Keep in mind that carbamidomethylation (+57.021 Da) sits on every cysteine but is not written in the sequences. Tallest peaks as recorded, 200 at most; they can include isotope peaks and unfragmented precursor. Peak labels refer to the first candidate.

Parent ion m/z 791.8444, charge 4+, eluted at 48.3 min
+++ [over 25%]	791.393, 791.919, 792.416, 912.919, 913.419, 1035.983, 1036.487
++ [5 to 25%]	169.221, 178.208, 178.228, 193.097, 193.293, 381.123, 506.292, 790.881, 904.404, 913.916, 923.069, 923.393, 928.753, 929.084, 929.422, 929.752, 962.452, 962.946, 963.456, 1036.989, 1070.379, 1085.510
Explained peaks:
912.919 → y15^2
962.452 → y16^2
1035.983 → y17^2
1085.510 → y18^2
928.753 → y23^3
381.123 → b3
904.404 → y15-NH3^2
193.097 → a2
913.419 → y15^2 13C
913.916 → y15^2 13C2
929.084 → y23^3 13C
929.422 → y23^3 13C2
929.752 → y23^3 13C3
962.946 → y16^2 13C
963.456 → y16^2 13C2
1036.487 → y17^2 13C
1036.989 → y17^2 13C2
Best match: GYCPDCNQVFVDETSTQNHK[+114.0429]QNSGHK (confidence 55%); GYCPDCNQVFVDETSTQNHKQNSGHK[+114.0429] (confidence 5%)

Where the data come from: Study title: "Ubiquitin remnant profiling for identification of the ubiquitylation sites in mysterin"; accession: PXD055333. The sample derives from Homo sapiens. Conditions of this sample: strain: HEK293T; material: cells; extract: K-ε-GG ubiquitin remnant peptide enrichment. Proteolysis: trypsin. MS/MS on Orbitrap Fusion Lumos, fragmentation by HCD.